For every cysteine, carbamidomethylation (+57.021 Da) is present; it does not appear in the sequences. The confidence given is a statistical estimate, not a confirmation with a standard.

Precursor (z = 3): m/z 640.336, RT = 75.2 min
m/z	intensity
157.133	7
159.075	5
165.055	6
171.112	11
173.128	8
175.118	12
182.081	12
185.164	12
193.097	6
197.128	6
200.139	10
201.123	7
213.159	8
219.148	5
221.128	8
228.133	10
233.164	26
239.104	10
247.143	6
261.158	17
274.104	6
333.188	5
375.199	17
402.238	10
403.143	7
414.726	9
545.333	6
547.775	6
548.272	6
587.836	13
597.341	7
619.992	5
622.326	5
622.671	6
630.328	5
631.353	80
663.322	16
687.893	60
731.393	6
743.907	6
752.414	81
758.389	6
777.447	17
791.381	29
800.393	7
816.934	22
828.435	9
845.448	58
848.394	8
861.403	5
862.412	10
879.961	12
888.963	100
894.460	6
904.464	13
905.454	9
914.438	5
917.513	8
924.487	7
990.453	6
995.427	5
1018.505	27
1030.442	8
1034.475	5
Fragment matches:
y1 +R 175.118
y3 +TG 333.188
y5 +LV 545.333
y8 +PFQ 917.513
y10++ +TR 587.836
y11++ +S 631.353
y12++ +I 687.893
y13++ +E 752.414
y14++ +E 816.934
y15++ +G 845.448
y16++ +S 888.963
y17++ +A 924.487
y13-NH3++ 743.907
y16-H2O++ 879.961
internal AS 159.075
internal IS-CO 173.128
internal LV-CO 185.164
internal IS 201.123
internal LV 213.159
internal SGE 274.104
internal SGEE 403.143
Sequences that fit: {"AASGEEISTRPFQLVTGR": "99%"}
Modifications: none | Bonds covered: 12 of 17

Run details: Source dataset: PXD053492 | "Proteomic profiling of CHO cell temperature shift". Sampled organism(s): Cricetulus griseus. The digestion used trypsin. Instrument used: Orbitrap Eclipse. Fragmentation used: HCD.